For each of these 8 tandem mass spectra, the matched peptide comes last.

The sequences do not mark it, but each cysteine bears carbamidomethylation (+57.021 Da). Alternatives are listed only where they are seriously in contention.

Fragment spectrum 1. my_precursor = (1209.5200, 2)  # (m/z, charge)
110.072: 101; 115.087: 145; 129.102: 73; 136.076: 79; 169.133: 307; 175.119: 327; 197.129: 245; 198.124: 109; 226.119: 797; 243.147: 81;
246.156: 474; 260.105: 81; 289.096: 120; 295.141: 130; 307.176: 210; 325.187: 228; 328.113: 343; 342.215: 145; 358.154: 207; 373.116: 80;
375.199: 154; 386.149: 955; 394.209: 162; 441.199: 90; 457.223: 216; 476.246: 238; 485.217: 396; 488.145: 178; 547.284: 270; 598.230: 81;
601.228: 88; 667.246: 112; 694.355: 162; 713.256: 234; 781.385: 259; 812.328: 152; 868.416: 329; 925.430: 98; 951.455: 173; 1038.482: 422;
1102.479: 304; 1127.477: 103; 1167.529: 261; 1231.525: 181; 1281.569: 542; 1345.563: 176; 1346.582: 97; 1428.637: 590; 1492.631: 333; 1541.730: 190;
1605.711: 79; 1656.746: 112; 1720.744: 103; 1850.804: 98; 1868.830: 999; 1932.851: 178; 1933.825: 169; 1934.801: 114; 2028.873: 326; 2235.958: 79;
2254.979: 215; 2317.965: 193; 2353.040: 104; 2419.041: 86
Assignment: VPQCPDDLFNESM(ox)SSFATEAR as its M+1 isotope
Reliability: confident
Close rivals: nothing close
Identified fragments:
m/z 169.133: a2
m/z 175.119: y1
m/z 197.129: b2
m/z 246.156: y2
m/z 307.176: b3-H2O
m/z 325.187: b3
m/z 328.113: PDD internal
m/z 373.116: CPD internal
m/z 375.199: y3
m/z 386.149: PQC internal
m/z 441.199: PDDL internal
m/z 457.223: a4
m/z 476.246: y4
m/z 485.217: b4
m/z 488.145: CPDD internal
m/z 547.284: y5
m/z 598.230: PQCPD internal
m/z 694.355: y6
m/z 713.256: PQCPDD internal
m/z 781.385: y7
m/z 812.328: b7
m/z 868.416: y8
m/z 951.455: y9-CH4SO
m/z 1038.482: y10-CH4SO
m/z 1102.479: y10
m/z 1167.529: y11-CH4SO
m/z 1231.525: y11
m/z 1281.569: y12-CH4SO
m/z 1345.563: y12
m/z 1428.637: y13-CH4SO
m/z 1492.631: y13
m/z 1541.730: y14-CH4SO
m/z 1605.711: y14
m/z 1656.746: y15-CH4SO
m/z 1720.744: y15
m/z 1868.830: y17-CH4SO
m/z 2028.873: y18-CH4SO
m/z 2317.965: y20

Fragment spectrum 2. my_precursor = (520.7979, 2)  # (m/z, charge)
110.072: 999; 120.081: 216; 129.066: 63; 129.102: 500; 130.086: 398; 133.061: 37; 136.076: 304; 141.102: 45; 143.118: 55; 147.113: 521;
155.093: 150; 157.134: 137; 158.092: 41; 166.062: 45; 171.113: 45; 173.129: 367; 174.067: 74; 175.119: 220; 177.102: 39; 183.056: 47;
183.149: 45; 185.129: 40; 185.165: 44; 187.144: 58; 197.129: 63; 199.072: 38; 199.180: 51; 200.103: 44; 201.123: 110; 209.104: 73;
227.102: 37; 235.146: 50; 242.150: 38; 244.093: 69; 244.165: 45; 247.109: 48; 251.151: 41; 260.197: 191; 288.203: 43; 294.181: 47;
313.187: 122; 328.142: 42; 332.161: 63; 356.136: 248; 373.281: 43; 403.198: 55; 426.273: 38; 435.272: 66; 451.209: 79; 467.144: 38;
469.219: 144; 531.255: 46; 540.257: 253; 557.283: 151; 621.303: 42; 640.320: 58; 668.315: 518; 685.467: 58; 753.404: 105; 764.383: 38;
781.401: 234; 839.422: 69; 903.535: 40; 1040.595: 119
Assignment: HW(diox)LAQLIK
Reliability: probable
Close rivals: nothing close
Identified fragments:
m/z 110.072: Imm-H
m/z 129.102: y1-H2O
m/z 130.086: y1-NH3
m/z 147.113: y1
m/z 157.134: LA-CO internal
m/z 185.129: LA internal
m/z 200.103: AQ internal
m/z 242.150: QL internal
m/z 260.197: y2
m/z 313.187: LAQ internal
m/z 328.142: a2
m/z 332.161: W(diox)L internal
m/z 356.136: b2
m/z 373.281: y3
m/z 403.198: W(diox)LA internal
m/z 426.273: LAQL internal
m/z 451.209: b3-H2O
m/z 469.219: b3
m/z 531.255: W(diox)LAQ internal
m/z 540.257: b4
m/z 640.320: a5
m/z 668.315: b5
m/z 685.467: y6
m/z 753.404: a6
m/z 781.401: b6
m/z 903.535: y7
m/z 1040.595: precursor

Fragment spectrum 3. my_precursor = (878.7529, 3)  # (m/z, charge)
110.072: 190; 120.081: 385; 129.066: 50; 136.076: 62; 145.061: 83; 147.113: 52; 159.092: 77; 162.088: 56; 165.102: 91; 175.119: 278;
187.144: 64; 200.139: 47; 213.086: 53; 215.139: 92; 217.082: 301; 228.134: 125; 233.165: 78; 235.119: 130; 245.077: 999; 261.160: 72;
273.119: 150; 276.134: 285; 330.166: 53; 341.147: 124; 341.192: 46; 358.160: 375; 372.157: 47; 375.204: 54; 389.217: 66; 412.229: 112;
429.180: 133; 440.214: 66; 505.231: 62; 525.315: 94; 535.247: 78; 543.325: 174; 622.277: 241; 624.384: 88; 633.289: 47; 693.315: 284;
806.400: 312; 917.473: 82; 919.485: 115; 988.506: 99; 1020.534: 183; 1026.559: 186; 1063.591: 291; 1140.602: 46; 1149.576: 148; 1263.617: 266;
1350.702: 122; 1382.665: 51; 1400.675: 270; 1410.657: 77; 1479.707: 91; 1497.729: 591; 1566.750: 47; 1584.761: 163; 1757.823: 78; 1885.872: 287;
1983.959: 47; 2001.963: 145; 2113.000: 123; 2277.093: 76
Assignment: DEIFQVQW(kyn)SPHNETILASSGTDR
Reliability: probable
Close rivals: nothing close
Identified fragments:
m/z 110.072: Imm-H
m/z 120.081: Imm-F
m/z 145.061: SG internal
m/z 159.092: Imm-W
m/z 175.119: y1
m/z 187.144: TI-CO internal
m/z 200.139: QV-CO internal
m/z 215.139: TI internal
m/z 217.082: a2
m/z 228.134: QV internal
m/z 233.165: IF-CO internal
m/z 235.119: PH internal
m/z 245.077: b2
m/z 261.160: IF internal
m/z 273.119: y2-NH3
m/z 276.134: FQ internal
m/z 330.166: a3
m/z 358.160: b3
m/z 375.204: FQV internal
m/z 389.217: IFQ internal
m/z 505.231: b4
m/z 535.247: y5
m/z 622.277: y6
m/z 633.289: b5
m/z 693.315: y7
m/z 806.400: y8
m/z 919.485: y9
m/z 1020.534: y10
m/z 1149.576: y11
m/z 1263.617: y12
m/z 1382.665: y13-H2O
m/z 1400.675: y13
m/z 1479.707: y14-H2O
m/z 1497.729: y14
m/z 1566.750: y15-H2O
m/z 1584.761: y15
m/z 1757.823: y16-NH3
m/z 1885.872: y17-NH3
m/z 1983.959: y18-H2O
m/z 2001.963: y18
m/z 2113.000: y19-NH3
m/z 2277.093: y20

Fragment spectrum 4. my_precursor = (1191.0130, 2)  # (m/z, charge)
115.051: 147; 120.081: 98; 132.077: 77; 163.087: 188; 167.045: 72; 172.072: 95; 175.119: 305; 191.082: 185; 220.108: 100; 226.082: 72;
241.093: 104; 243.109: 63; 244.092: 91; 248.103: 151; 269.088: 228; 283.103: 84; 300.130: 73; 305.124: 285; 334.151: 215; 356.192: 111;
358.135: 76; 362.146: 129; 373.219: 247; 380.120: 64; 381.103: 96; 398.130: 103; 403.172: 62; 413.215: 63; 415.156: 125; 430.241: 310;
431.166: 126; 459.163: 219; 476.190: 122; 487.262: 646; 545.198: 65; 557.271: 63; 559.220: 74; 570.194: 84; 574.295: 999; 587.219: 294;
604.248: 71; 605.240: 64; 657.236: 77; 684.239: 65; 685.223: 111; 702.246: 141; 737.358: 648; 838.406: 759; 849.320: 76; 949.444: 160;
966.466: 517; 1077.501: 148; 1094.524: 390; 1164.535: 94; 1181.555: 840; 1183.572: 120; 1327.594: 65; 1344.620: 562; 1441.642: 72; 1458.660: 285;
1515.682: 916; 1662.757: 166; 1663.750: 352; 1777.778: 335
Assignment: GGW(kyn)GNQDFGNYSQQTYSGGPTR
Reliability: probable
Close rivals: nothing close
Identified fragments:
m/z 115.051: b2
m/z 120.081: Imm-F
m/z 172.072: GN internal
m/z 175.119: y1
m/z 220.108: GW(kyn)-CO internal
m/z 243.109: NQ internal
m/z 244.092: QD internal
m/z 248.103: GW(kyn) internal
m/z 300.130: GNQ internal
m/z 305.124: b3
m/z 334.151: a4
m/z 356.192: y3-NH3
m/z 358.135: NQD internal
m/z 362.146: b4
m/z 373.219: y3
m/z 413.215: y4-NH3
m/z 415.156: GNQD internal
m/z 430.241: y4
m/z 459.163: b5-NH3
m/z 476.190: b5
m/z 487.262: y5
m/z 557.271: y6-NH3
m/z 574.295: y6
m/z 587.219: b6-NH3
m/z 604.248: b6
m/z 702.246: b7-NH3
m/z 737.358: y7
m/z 838.406: y8
m/z 849.320: b8-NH3
m/z 949.444: y9-NH3
m/z 966.466: y9
m/z 1077.501: y10-NH3
m/z 1094.524: y10
m/z 1164.535: y11-NH3
m/z 1181.555: y11
m/z 1327.594: y12-NH3
m/z 1344.620: y12
m/z 1441.642: y13-NH3
m/z 1458.660: y13
m/z 1515.682: y14
m/z 1662.757: y15
m/z 1777.778: y16

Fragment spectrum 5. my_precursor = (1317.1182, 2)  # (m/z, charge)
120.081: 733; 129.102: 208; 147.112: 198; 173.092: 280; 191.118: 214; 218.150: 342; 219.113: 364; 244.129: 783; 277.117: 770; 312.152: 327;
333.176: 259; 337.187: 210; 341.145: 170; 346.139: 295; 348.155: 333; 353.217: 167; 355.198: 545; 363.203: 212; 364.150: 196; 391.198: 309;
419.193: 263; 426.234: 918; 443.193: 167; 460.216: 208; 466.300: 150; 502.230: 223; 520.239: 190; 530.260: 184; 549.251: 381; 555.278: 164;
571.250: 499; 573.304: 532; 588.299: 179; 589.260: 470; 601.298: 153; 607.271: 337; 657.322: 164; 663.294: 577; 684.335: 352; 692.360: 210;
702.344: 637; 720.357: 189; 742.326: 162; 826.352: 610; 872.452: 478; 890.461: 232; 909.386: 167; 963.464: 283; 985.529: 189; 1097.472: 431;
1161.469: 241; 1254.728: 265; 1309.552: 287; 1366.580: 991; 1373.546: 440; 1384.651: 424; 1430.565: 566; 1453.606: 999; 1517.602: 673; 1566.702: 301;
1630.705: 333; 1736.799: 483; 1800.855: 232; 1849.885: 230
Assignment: TAAFESIIGLLSGPDSTM(ox)YNSEDAK
Reliability: confident
Close rivals: nothing close
Identified fragments:
m/z 120.081: Imm-F
m/z 129.102: y1-H2O
m/z 147.112: y1
m/z 173.092: b2
m/z 191.118: AF-CO internal
m/z 218.150: y2
m/z 219.113: AF internal
m/z 244.129: b3
m/z 277.117: FE internal
m/z 333.176: y3
m/z 346.139: FES-H2O internal
m/z 348.155: AFE internal
m/z 355.198: LSGP internal
m/z 363.203: a4
m/z 364.150: FES internal
m/z 391.198: b4
m/z 419.193: AAFE internal
m/z 502.230: b5-H2O
m/z 520.239: b5
m/z 549.251: y5
m/z 589.260: b6-H2O
m/z 607.271: b6
m/z 663.294: y6
m/z 692.360: a7
m/z 702.344: b7-H2O
m/z 720.357: b7
m/z 826.352: y7
m/z 872.452: b9-H2O
m/z 890.461: b9
m/z 985.529: b10-H2O
m/z 1097.472: y10-CH4SO
m/z 1161.469: y10
m/z 1309.552: y12-CH4SO
m/z 1366.580: y13-CH4SO
m/z 1373.546: y12
m/z 1430.565: y13
m/z 1453.606: y14-CH4SO
m/z 1517.602: y14
m/z 1736.799: y17-CH4SO
m/z 1849.885: y18-CH4SO

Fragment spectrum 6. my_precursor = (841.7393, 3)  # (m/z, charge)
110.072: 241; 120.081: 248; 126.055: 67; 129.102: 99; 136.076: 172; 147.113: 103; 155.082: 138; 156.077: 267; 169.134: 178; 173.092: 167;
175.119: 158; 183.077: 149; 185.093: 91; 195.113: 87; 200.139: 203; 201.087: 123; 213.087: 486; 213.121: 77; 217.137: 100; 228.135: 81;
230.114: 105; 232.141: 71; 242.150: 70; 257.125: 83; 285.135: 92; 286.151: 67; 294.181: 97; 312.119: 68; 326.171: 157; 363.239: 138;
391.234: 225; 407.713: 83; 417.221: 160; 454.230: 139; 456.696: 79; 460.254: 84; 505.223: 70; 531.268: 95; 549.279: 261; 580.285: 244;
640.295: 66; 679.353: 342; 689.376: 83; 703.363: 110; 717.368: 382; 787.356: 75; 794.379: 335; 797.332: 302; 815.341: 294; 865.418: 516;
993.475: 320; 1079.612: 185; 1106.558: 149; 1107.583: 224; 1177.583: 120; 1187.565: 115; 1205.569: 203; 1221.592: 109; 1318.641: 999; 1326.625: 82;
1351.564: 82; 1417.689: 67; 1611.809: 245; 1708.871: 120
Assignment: ERPPS(ph)PAPPPVPDIQADVYGQGR
Reliability: probable
Close rivals: nothing close
Identified fragments:
m/z 136.076: Imm-Y
m/z 175.119: y1
m/z 185.093: PD-CO internal
m/z 195.113: PP internal
m/z 213.087: PD internal
m/z 232.141: y2
m/z 242.150: IQ internal
m/z 286.151: b2
m/z 294.181: PPV internal
m/z 326.171: PDI internal
m/z 391.234: PPPV internal
m/z 407.713: b8-H3PO4++
m/z 417.221: y4
m/z 454.230: PDIQ internal
m/z 460.254: PAPPP internal
m/z 505.223: b9++
m/z 549.279: b5-H3PO4
m/z 580.285: y5
m/z 640.295: PDIQAD internal
m/z 679.353: y6
m/z 717.368: b7-H3PO4
m/z 794.379: y7
m/z 797.332: b7-H2O
m/z 815.341: b7
m/z 865.418: y8
m/z 993.475: y9
m/z 1106.558: y10
m/z 1107.583: b11-H3PO4
m/z 1177.583: a11
m/z 1187.565: b11-H2O
m/z 1205.569: b11
m/z 1221.592: y11
m/z 1318.641: y12
m/z 1611.809: y15
m/z 1708.871: y16

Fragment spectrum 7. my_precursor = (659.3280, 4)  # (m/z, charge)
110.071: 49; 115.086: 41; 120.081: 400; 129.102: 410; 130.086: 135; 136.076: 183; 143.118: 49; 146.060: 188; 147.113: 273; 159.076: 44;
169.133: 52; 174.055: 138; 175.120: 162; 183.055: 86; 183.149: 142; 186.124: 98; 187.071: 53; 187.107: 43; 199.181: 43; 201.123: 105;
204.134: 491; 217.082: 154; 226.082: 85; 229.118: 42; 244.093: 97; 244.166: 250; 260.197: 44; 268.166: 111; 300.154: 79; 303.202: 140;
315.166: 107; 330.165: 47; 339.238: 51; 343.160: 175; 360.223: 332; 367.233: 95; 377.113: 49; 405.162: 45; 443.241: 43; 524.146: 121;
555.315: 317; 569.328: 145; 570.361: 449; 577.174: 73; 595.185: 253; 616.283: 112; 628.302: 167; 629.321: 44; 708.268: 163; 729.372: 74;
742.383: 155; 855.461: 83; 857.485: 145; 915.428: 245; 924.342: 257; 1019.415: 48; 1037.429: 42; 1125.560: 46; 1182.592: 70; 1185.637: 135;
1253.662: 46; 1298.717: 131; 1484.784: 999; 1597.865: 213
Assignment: TCDM(ox)ALTDLLGELGRDPW(kyn)PLGVGK
Reliability: probable
Close rivals: nothing close
Identified fragments:
m/z 129.102: y1-H2O
m/z 130.086: y1-NH3
m/z 147.113: y1
m/z 159.076: GE-CO internal
m/z 186.124: y2-H2O
m/z 187.071: GE internal
m/z 187.107: y2-NH3
m/z 201.123: DL-CO internal
m/z 204.134: y2
m/z 217.082: TD internal
m/z 229.118: DL internal
m/z 268.166: PLG internal
m/z 300.154: LGE internal
m/z 303.202: y3
m/z 330.165: LTD internal
m/z 360.223: y4
m/z 367.233: PLGV internal
m/z 377.113: b3
m/z 524.146: b4
m/z 570.361: y6
m/z 577.174: b5-H2O
m/z 595.185: b5
m/z 708.268: b6
m/z 857.485: y8
m/z 924.342: b8
m/z 1019.415: b9-H2O
m/z 1037.429: b9
m/z 1185.637: y11
m/z 1298.717: y12
m/z 1484.784: y14
m/z 1597.865: y15

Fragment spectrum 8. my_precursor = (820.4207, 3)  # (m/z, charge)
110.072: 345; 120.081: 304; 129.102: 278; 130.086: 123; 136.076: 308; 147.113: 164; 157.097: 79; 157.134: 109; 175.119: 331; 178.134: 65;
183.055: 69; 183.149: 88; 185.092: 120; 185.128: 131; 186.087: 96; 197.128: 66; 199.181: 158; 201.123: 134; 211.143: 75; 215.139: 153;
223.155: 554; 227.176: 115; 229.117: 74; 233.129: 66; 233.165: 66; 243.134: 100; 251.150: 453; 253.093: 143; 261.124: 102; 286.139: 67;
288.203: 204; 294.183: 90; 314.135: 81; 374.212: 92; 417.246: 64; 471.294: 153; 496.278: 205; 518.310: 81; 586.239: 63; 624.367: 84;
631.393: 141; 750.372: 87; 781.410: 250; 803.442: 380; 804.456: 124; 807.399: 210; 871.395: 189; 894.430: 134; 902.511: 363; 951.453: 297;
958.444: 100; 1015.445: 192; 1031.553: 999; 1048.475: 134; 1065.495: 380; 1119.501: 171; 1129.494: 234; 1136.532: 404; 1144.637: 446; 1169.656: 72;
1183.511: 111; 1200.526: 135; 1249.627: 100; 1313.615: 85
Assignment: HIPLGLDGVEIIANGSGSYM(ox)ELR as its M+2 isotope
Reliability: confident
Close rivals: nothing close
Identified fragments:
m/z 110.072: Imm-H
m/z 129.102: GV-CO internal
m/z 136.076: Imm-Y
m/z 157.097: GV internal
m/z 157.134: IA-CO internal
m/z 175.119: y1
m/z 183.149: IP-CO internal
m/z 185.128: IA internal
m/z 186.087: AN internal
m/z 199.181: II-CO internal
m/z 201.123: LD-CO internal
m/z 211.143: IP internal
m/z 215.139: EI-CO internal
m/z 223.155: a2
m/z 227.176: II internal
m/z 229.117: LD internal
m/z 243.134: EI internal
m/z 251.150: b2
m/z 286.139: GLD internal
m/z 288.203: y2
m/z 417.246: y3
m/z 496.278: PLGLD internal
m/z 518.310: b5
m/z 631.393: b6
m/z 803.442: b8
m/z 807.399: y7-CH4SO
m/z 871.395: y7
m/z 894.430: y8-CH4SO
m/z 902.511: b9
m/z 951.453: y9-CH4SO
m/z 1015.445: y9
m/z 1031.553: b10
m/z 1065.495: y10-CH4SO
m/z 1129.494: y10
m/z 1136.532: y11-CH4SO
m/z 1144.637: b11
m/z 1183.511: y11-NH3
m/z 1200.526: y11
m/z 1313.615: y12

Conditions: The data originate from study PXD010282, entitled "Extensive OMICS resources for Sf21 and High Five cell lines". Species listed for the study: Spodoptera frugiperda and Trichoplusia ni. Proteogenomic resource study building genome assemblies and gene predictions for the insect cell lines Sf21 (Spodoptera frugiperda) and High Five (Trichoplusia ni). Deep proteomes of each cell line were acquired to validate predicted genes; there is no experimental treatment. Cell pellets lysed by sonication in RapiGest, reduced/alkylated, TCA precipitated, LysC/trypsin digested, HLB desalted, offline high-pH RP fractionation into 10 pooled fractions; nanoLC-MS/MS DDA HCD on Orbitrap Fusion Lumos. Proteins were cut into peptides with trypsin. Where isotope peaks gave a fragment's charge, it was converted to its singly charged m/z.